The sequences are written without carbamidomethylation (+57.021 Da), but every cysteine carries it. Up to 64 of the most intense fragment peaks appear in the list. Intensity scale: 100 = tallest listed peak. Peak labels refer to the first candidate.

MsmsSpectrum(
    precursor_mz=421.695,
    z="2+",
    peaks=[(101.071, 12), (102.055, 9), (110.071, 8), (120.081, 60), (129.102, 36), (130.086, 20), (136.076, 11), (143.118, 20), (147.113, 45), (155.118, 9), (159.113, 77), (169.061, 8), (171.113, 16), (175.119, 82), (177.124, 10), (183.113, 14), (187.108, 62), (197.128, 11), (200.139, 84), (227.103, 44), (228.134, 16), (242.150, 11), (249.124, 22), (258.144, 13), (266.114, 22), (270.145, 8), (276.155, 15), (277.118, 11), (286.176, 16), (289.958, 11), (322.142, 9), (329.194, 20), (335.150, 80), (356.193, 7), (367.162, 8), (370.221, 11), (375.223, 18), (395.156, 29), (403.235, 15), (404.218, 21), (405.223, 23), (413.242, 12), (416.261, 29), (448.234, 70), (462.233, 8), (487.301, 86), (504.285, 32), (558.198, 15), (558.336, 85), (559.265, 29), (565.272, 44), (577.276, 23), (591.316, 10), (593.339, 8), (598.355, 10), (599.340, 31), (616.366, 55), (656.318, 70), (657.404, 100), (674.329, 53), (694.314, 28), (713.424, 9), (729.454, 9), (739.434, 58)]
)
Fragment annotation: 101.07 = immonium Q, 102.06 = immonium E, 169.06 = b2, 175.12 = y1, 266.11 = b3, 335.15 = y2, 367.16 = a4, 395.16 = b4, 448.23 = y3, 559.27 = y4-H2O, 577.28 = y4, 656.32 = y5-H2O, 674.33 = y5
Peptide: (-17.03)-QGPELCR (low); alternatively (-17.03)-QGPEICR (low)
The sequence fits with Ile and with Leu.
Observed mass: 841.375 Da

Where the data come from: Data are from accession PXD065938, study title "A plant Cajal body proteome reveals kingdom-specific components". This sample is of Nicotiana benthamiana origin. Sample conditions: material: leaf nuclear fractions and isolated Cajal bodies; extract: fluorescence-activated sorted nuclei and particles, crosslink reversed; method: label-free, Orbitrap Exploris 480, top20 HCD; pooled peak list. Proteins were digested with trypsin. Note that fragments of known charge are reported as if singly charged.